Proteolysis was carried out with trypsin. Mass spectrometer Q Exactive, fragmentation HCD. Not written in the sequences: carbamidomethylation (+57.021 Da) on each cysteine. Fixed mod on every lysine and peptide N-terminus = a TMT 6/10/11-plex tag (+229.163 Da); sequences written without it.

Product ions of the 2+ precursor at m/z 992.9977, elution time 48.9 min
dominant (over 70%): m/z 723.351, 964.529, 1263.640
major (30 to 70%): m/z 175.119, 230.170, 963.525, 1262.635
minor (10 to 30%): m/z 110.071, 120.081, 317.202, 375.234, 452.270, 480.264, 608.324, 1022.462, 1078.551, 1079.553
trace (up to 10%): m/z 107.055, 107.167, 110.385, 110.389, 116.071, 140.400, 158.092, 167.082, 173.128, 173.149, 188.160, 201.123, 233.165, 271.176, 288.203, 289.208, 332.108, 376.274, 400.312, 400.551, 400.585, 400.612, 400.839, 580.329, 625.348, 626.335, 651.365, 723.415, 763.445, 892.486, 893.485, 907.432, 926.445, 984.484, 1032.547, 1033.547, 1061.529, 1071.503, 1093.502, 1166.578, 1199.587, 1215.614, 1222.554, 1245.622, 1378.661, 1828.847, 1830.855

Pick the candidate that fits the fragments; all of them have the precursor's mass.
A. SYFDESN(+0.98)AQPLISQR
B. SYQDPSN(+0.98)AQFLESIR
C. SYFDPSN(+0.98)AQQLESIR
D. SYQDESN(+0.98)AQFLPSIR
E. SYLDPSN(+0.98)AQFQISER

B: SYQDPSN(+0.98)AQFLESIR.

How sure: 99%
Peak annotations:
175.119: y1
288.203: y2
375.234: y3
892.486: y7
963.525: y8
1078.551: y9
1262.635: y11
317.202: b1
480.264: b2
608.324: b3
723.351: b4
907.432: b6
1022.462: b7
1093.502: b8
158.092: y1-17
271.176: y2-17
1061.529: y9-17
289.208: a1
452.270: a2
580.329: a3
984.484: prec-17^2
173.128: SI-28 internal
201.123: SI internal
120.081: immonium F
230.170: intact tag
893.485: y7 13C
964.529: y8 13C